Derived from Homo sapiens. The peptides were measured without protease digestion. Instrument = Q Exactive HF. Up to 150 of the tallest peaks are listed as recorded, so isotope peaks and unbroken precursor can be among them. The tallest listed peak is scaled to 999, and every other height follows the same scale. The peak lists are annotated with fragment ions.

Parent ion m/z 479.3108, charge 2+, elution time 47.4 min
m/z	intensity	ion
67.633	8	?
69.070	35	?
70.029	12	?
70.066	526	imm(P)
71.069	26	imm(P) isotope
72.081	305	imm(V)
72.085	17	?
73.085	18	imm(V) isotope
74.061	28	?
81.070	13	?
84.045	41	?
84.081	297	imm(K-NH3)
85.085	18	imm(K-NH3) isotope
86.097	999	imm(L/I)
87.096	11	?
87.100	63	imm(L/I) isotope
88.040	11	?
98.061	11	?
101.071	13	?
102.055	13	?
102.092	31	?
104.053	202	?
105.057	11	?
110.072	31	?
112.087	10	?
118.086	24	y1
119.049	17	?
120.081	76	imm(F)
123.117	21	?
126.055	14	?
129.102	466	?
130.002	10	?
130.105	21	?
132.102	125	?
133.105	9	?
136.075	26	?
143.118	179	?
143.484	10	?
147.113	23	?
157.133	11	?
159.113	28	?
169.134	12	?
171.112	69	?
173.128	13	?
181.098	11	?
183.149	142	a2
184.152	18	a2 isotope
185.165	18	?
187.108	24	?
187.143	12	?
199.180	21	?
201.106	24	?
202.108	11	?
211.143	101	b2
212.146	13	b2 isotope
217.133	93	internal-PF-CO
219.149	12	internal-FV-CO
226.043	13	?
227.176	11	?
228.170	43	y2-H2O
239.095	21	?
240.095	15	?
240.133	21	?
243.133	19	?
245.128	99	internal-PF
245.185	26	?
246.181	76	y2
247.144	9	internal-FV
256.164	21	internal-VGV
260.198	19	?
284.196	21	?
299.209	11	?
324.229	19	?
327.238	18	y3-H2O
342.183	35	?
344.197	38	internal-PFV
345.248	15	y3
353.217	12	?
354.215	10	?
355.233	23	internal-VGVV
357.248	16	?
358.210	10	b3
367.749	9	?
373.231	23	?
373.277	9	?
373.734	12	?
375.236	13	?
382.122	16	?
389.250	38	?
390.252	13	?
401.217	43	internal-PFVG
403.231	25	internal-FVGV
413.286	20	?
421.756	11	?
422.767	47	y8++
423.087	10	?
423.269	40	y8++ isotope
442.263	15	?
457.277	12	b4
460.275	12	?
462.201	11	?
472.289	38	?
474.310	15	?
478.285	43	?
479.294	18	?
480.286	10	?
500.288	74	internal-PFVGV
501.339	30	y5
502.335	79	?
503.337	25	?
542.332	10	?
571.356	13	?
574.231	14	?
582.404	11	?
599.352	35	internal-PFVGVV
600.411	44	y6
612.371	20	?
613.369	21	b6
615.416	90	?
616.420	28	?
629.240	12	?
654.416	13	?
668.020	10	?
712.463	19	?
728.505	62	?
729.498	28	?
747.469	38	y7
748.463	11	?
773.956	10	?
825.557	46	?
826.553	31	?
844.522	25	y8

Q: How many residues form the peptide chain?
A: Its length is 9 residues.

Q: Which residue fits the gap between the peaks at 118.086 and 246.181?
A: The residue mass of lysine (K) is 128.095, which matches the gap of 128.095.

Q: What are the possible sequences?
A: IPFVGVVKV 99%

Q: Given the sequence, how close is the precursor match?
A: The theoretical m/z is 479.3102, which gives an error of +1.2 ppm.

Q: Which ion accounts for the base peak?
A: The signal at m/z 86.097 corresponds to imm(L/I), namely the immonium ion of leucine or isoleucine.

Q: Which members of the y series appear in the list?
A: y1, y2, y3, y5, y6, y7 and y8.